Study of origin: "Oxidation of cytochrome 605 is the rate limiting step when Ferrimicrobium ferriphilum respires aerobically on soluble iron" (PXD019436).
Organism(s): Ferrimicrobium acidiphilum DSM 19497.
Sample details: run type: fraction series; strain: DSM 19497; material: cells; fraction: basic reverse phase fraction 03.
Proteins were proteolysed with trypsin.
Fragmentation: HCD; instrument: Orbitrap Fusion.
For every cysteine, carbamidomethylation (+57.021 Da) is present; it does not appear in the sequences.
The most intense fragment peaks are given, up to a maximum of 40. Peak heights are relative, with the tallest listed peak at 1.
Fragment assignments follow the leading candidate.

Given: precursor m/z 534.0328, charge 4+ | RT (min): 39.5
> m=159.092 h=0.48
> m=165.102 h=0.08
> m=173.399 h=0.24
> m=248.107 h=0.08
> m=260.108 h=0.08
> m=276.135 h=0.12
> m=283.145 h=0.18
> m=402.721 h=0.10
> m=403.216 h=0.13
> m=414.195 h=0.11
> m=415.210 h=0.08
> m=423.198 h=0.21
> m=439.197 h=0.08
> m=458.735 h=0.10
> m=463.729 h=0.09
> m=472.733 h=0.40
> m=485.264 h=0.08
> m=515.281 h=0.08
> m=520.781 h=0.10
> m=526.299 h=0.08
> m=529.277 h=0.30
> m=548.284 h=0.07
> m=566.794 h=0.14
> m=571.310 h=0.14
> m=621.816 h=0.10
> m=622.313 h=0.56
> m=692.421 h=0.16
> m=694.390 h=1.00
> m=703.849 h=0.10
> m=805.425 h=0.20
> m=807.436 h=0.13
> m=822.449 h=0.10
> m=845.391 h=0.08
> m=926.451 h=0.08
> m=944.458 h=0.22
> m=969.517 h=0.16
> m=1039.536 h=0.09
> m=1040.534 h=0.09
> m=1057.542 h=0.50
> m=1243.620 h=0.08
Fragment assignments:
y6 692.421
y8 +NY 969.517
y8^2 485.264
y9^2 +A 520.781
y10^2 +T 571.310
Leading candidate: QTFSSALSGLTANYPHLVAR (60%); or another sequence or form (40%)